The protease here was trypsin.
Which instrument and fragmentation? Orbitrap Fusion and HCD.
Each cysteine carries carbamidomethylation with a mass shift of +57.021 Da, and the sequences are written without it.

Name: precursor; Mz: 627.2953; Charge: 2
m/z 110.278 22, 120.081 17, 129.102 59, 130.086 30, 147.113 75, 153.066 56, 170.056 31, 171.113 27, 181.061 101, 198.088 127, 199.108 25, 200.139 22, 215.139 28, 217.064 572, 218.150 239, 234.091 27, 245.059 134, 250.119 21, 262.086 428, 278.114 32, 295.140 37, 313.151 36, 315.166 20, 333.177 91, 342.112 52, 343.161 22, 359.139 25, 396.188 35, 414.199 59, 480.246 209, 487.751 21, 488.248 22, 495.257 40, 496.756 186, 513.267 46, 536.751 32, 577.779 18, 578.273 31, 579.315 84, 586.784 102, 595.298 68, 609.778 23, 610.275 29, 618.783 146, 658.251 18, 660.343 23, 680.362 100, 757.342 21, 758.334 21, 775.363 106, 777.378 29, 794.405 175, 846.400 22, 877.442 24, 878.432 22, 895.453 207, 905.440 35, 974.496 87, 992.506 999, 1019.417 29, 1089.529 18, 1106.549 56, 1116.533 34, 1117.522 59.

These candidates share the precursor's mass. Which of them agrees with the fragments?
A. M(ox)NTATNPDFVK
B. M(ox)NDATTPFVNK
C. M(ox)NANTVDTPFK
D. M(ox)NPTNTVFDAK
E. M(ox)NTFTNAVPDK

The answer is D, M(ox)NPTNTVFDAK. Matching the b and y ions to the spectrum gives 5 for A, 5 for B, 5 for C, 13 for D and 5 for E.

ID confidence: 99%
Identified fragments: {"y1": 147.113, "y2": 218.150, "y3": 333.177, "y4": 480.246, "y5": 579.315, "y6": 680.362, "y7": 794.405, "y8": 895.453, "y9": 992.506, "y9++": 496.756, "y10": 1106.549, "b2": 262.086, "b3": 359.139, "y1-H2O": 129.102, "y1-NH3": 130.086, "y2-H2O": 200.139, "y3-H2O": 315.166, "y7-NH3": 777.378, "y8-H2O": 877.442, "y8-NH3": 878.432, "y9-H2O": 974.496, "y9-H2O++": 487.751, "y9-NH3++": 488.248, "y10-NH3": 1089.529, "b2-CH4SO": 198.088, "b2-NH3": 245.059, "b3-CH4SO": 295.140, "b3-NH3": 342.112, "b4-CH4SO": 396.188, "b6-NH3": 658.251, "b9-NH3": 1019.417, "a2": 234.091, "precursor-CH4SO++": 595.298, "precursor-NH3++": 618.783, "internal PT-CO": 171.113, "internal PT": 199.108, "internal NPT": 313.151, "internal PTNT": 414.199, "internal PTNTV": 513.267, "imm(F)": 120.081}